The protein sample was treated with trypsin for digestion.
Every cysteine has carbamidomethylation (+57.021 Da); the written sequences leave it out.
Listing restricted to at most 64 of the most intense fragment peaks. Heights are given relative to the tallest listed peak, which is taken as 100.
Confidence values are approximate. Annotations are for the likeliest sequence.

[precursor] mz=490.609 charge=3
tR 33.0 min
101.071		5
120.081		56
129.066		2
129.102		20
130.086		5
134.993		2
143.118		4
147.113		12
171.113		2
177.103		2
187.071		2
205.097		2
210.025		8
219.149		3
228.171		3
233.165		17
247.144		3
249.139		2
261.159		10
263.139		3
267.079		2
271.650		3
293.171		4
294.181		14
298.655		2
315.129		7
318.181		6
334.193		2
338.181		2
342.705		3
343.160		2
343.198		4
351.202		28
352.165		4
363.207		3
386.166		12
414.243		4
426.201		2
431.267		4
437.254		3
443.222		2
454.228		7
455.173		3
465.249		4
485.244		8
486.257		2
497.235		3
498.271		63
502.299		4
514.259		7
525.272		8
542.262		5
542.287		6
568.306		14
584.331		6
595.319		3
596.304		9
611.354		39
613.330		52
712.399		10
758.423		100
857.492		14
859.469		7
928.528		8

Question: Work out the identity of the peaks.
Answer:
ion	m/z
y1 +K	147.113
y2 +F	294.181
y3 +G	351.202
y4 +F	498.271
y5 +L	611.354
y6 +F	758.423
y7 +V	857.492
y8 +A	928.528
b2 +VK	228.171
b3 +D	343.198
b5^2 +AQ	271.650
b6 +A	613.330
b7 +V	712.399
b8 +F	859.469
y1-18	129.102
y1-17	130.086
b5-17	525.272
b5-17^2	263.139
b6-18	595.319
b6-17	596.304
b6-17^2	298.655
int. AV-28	143.118
int. AV	171.113
int. FG-28	177.103
int. DA	187.071
int. FG	205.097
int. VF-28	219.149
int. FL-28	233.165
int. VF	247.144
int. FL	261.159
int. DAQ	315.129
int. AVF	318.181
int. FGF	352.165
int. DAQA	386.166
int. AVFL	431.267
int. KDAQ	443.222
int. FLFG	465.249
imm. Q	101.071
imm. F	120.081

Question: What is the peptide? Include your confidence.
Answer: {"VKDAQAVFLFGFK": "very high"}

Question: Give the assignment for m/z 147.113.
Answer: Ion y1 is the peak at m/z 147.113: the last residue (K), charge 1+.

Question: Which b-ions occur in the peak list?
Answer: b2, b3, b5, b6, b7 and b8.

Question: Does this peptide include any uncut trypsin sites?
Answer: 1, on the C-terminal side of K2.

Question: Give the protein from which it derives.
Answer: 40S ribosomal protein S24 (ACA1_069330, L8HCS6), residues 49 to 61.